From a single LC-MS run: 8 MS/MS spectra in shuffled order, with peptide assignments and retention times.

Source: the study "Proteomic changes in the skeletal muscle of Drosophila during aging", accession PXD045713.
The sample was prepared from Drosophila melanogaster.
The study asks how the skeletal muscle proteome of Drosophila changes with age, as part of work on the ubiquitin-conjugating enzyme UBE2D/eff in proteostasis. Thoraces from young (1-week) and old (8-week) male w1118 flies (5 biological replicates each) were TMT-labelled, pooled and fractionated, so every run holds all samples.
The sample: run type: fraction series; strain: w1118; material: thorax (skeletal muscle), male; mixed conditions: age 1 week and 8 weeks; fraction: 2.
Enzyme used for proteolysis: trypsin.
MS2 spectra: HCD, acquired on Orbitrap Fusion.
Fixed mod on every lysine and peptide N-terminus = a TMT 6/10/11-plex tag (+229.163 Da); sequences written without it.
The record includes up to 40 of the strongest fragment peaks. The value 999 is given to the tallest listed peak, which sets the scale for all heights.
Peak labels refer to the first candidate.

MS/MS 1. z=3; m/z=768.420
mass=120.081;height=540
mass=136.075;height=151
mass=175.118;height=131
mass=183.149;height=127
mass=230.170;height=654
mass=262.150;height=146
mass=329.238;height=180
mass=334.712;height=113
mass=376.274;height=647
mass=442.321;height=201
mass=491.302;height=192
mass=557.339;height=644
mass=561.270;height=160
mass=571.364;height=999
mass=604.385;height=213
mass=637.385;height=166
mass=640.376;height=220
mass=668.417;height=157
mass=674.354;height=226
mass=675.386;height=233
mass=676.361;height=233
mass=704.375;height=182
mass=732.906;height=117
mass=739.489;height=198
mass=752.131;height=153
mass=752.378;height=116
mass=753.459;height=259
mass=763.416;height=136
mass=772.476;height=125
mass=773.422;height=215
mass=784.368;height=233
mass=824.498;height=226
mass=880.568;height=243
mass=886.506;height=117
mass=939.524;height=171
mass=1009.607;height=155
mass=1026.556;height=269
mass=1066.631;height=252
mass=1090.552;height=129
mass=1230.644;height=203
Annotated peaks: 175.118 is y1 +R, 262.150 is y2 +S, 557.339 is y5 +PVV, 704.375 is y6 +M(ox), 1090.552 is y10, 329.238 is b1 +V, 442.321 is b2 +L, 571.364 is b3 +E, 668.417 is b4 +P, 880.568 is b6 +VI, 1009.607 is b7 +E, 1066.631 is b8 +G, 640.376 is y6-CH4SO, 753.459 is y7-CH4SO, 824.498 is y8-CH4SO, 939.524 is y9-CH4SO, 1026.556 is y10-CH4SO, 1230.644 is y12-CH4SO, 120.081 is Imm-F, 230.170 is whole tag
Peptide call: VLEPVIEGFSDAIM(ox)PVVSR
Confidence in the match: 99%
Recorded at 141.7 min

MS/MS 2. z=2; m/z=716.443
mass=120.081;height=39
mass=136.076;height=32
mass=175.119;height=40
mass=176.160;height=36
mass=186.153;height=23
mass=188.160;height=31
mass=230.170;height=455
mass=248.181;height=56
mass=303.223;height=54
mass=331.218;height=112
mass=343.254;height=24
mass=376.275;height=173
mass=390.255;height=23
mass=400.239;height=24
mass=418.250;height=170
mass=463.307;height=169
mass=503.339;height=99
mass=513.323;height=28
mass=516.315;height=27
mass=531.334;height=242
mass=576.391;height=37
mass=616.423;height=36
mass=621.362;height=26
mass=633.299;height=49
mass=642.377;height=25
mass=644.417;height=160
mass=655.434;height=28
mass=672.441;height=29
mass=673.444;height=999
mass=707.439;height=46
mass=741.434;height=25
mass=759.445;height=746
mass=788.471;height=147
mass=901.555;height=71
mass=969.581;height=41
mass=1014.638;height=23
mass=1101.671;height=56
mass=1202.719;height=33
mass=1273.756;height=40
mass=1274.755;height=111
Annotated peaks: 376.275 is y1 +K, 463.307 is y2 +S, 576.391 is y3 +L, 673.444 is y4 +P, 788.471 is y5 +D, 901.555 is y6 +I, 1014.638 is y7 +L, 1101.671 is y8 +S, 331.218 is b1 +T, 418.250 is b2 +S, 531.334 is b3 +L, 644.417 is b4 +I, 759.445 is b5 +D, 969.581 is b7 +PL, 655.434 is y4-H2O, 400.239 is b2-H2O, 513.323 is b3-H2O, 741.434 is b5-H2O, 303.223 is a1, 390.255 is a2, 503.339 is a3, 616.423 is a4, 707.439 is p-H2O 2+, 230.170 is whole tag
Peptide call: TSLIDPLSK
Confidence in the match: 99%
Recorded at 84.8 min

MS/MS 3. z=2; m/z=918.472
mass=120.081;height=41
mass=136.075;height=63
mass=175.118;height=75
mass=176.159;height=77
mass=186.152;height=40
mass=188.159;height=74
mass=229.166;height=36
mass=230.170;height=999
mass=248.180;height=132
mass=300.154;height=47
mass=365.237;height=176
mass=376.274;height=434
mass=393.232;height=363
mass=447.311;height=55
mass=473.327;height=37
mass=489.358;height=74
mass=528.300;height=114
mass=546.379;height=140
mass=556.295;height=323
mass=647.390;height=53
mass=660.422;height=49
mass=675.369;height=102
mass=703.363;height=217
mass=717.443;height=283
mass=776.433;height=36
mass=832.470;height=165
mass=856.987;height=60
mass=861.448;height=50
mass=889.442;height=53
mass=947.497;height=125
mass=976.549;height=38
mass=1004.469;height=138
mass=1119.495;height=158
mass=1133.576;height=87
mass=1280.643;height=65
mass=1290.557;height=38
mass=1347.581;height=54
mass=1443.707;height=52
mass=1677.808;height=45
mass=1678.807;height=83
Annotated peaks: 376.274 is y1 +K, 489.358 is y2 +L, 546.379 is y3 +G, 660.422 is y4 +N, 717.443 is y5 +G, 832.470 is y6 +D, 947.497 is y7 +D, 1133.576 is y8 +W, 1280.643 is y9 +F, 1443.707 is y10 +Y, 393.232 is b1 +Y, 556.295 is b2 +Y, 703.363 is b3 +F, 889.442 is b4 +W, 1004.469 is b5 +D, 1119.495 is b6 +D, 1290.557 is b8 +GN, 1347.581 is b9 +G, 365.237 is a1, 528.300 is a2, 675.369 is a3, 861.448 is a4, 120.081 is Imm-F, 136.075 is Imm-Y, 230.170 is whole tag
Peptide call: YYFWDDGNGLK
Confidence in the match: 99%
Recorded at 97.0 min

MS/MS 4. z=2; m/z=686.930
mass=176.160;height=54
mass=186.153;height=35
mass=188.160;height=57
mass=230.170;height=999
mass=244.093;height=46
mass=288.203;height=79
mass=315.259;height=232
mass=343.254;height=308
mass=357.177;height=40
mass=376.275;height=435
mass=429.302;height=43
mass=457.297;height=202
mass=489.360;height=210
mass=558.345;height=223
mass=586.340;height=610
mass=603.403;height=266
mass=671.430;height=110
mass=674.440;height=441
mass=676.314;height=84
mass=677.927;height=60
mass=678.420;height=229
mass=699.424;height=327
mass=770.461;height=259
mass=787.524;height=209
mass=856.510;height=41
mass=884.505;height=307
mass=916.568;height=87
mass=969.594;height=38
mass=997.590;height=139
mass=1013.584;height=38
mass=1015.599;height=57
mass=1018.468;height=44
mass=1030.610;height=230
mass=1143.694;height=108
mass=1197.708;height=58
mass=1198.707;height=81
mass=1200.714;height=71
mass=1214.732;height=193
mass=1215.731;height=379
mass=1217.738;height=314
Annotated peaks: 376.275 is y1 +K, 489.360 is y2 +L, 603.403 is y3 +N, 674.440 is y4 +A, 787.524 is y5 +I, 916.568 is y6 +E, 1030.610 is y7 +N, 343.254 is b1 +L, 457.297 is b2 +N, 586.340 is b3 +E, 699.424 is b4 +I, 770.461 is b5 +A, 884.505 is b6 +N, 997.590 is b7 +L, 1013.584 is y7-NH3, 315.259 is a1, 429.302 is a2, 558.345 is a3, 671.430 is a4, 856.510 is a6, 969.594 is a7, 677.927 is p-H2O 2+, 678.420 is p-NH3 2+, 244.093 is internal NE, 357.177 is internal NEI, 230.170 is whole tag
Peptide call: LNEIANLK
Confidence in the match: 99%
Recorded at 79.9 min

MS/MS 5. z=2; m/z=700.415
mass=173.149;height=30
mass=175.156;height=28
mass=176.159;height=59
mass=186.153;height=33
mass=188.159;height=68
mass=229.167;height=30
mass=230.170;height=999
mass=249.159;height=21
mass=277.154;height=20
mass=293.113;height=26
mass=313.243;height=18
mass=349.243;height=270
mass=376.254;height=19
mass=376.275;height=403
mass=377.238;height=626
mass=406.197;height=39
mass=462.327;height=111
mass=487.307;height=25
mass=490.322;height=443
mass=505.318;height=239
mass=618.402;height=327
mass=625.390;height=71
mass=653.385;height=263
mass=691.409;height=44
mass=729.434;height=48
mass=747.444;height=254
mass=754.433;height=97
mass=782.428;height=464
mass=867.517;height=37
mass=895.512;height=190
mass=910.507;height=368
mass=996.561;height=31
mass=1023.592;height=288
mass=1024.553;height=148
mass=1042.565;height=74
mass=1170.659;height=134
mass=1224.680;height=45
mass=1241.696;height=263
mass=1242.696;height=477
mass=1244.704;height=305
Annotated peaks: 376.275 is y1 +K, 505.318 is y2 +E, 618.402 is y3 +L, 747.444 is y4 +E, 910.507 is y5 +Y, 1023.592 is y6 +L, 377.238 is b1 +F, 490.322 is b2 +L, 653.385 is b3 +Y, 782.428 is b4 +E, 895.512 is b5 +L, 1024.553 is b6 +E, 487.307 is y2-H2O, 729.434 is y4-H2O, 349.243 is a1, 462.327 is a2, 625.390 is a3, 754.433 is a4, 867.517 is a5, 996.561 is a6, 691.409 is p-H2O 2+, 249.159 is internal LY-CO, 277.154 is internal LY, 293.113 is internal YE, 406.197 is internal LYE, 230.170 is whole tag
Peptide call: FLYELEK
Confidence in the match: 99%
Recorded at 97.8 min

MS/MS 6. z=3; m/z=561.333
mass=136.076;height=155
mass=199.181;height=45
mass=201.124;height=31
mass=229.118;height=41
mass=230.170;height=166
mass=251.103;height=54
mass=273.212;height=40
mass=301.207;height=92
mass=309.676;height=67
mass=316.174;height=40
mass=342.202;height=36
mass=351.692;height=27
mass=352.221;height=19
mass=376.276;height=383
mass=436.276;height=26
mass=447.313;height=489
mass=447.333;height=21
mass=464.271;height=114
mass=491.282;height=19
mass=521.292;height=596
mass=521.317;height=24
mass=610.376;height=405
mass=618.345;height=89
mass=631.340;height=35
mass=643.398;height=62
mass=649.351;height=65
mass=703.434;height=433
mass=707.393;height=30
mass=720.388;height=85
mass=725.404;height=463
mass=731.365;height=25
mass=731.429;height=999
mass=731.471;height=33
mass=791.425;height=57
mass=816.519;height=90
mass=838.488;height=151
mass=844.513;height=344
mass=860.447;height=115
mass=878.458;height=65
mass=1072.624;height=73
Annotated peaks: 376.276 is y1 +K, 447.313 is y2 +A, 610.376 is y3 +Y, 725.404 is y4 +D, 838.488 is y5 +I, 301.207 is b1 +A, 464.271 is b2 +Y, 521.292 is b3 +G, 618.345 is b4 +P, 731.429 is b5 +I, 844.513 is b6 +I, 1072.624 is b8 +ID, 707.393 is y4-H2O, 273.212 is a1, 436.276 is a2, 703.434 is a5, 816.519 is a6, 201.124 is internal ID-CO, 229.118 is internal ID, 342.202 is internal IID, 136.076 is Imm-Y, 230.170 is whole tag
Peptide call: AYGPIIIDYAK
Confidence in the match: 99%
Recorded at 98.7 min

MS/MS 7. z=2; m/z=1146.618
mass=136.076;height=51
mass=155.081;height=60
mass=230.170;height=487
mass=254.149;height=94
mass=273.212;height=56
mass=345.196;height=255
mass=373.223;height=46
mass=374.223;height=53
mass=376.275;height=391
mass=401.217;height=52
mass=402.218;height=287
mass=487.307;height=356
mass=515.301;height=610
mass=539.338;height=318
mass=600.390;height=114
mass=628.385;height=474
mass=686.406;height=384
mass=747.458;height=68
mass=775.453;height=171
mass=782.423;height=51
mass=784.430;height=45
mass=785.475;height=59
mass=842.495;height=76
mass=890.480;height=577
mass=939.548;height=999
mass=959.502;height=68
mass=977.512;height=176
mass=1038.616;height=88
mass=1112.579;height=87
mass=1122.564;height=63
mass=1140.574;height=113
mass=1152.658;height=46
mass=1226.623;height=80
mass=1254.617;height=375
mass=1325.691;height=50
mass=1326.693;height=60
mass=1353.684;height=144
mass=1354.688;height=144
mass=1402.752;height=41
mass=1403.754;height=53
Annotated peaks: 376.275 is y1 +K, 539.338 is y2 +Y, 686.406 is y3 +F, 785.475 is y4 +V, 842.495 is y5 +G, 939.548 is y6 +P, 1038.616 is y7 +V, 1152.658 is y8 +N, 1402.752 is y10 +SY, 345.196 is b1 +D, 402.218 is b2 +G, 515.301 is b3 +L, 628.385 is b4 +L, 775.453 is b5 +F, 890.480 is b6 +D, 977.512 is b7 +S, 1140.574 is b8 +Y, 1254.617 is b9 +N, 1353.684 is b10 +V, 959.502 is b7-H2O, 1122.564 is b8-H2O, 374.223 is a2, 487.307 is a3, 600.390 is a4, 747.458 is a5, 1112.579 is a8, 1226.623 is a9, 1325.691 is a10, 155.081 is internal PG, 254.149 is internal VPG, 401.217 is internal PGVF, 136.076 is Imm-Y, 230.170 is whole tag, 1326.693 is a10 iso1, 1354.688 is b10 iso1, 1403.754 is y10 iso1
Peptide call: DGLLFDSYNVPGVFYK
Confidence in the match: 99%
Recorded at 131.4 min

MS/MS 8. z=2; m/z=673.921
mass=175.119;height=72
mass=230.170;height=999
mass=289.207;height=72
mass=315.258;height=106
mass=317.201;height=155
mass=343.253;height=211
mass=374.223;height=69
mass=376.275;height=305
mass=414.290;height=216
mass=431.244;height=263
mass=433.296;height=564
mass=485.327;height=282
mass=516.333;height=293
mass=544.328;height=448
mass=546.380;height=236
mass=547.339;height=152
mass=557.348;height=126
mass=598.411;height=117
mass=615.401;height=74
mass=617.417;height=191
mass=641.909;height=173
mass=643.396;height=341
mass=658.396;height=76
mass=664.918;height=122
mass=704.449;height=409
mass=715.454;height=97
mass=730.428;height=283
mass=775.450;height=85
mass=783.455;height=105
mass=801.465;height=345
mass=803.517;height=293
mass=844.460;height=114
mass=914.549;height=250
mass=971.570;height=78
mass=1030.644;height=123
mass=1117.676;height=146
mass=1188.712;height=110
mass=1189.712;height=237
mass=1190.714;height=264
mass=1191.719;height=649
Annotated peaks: 376.275 is y1 +K, 433.296 is y2 +G, 546.380 is y3 +I, 617.417 is y4 +A, 704.449 is y5 +S, 803.517 is y6 +V, 1030.644 is y9 +GGI, 317.201 is b1 +S, 374.223 is b2 +G, 431.244 is b3 +G, 544.328 is b4 +I, 643.396 is b5 +V, 730.428 is b6 +S, 801.465 is b7 +A, 914.549 is b8 +I, 971.570 is b9 +G, 783.455 is b7-H2O, 289.207 is a1, 516.333 is a4, 615.401 is a5, 664.918 is p-H2O 2+, 230.170 is whole tag
Peptide call: SGGIVSAIGK
Confidence in the match: 99%
Recorded at 62.0 min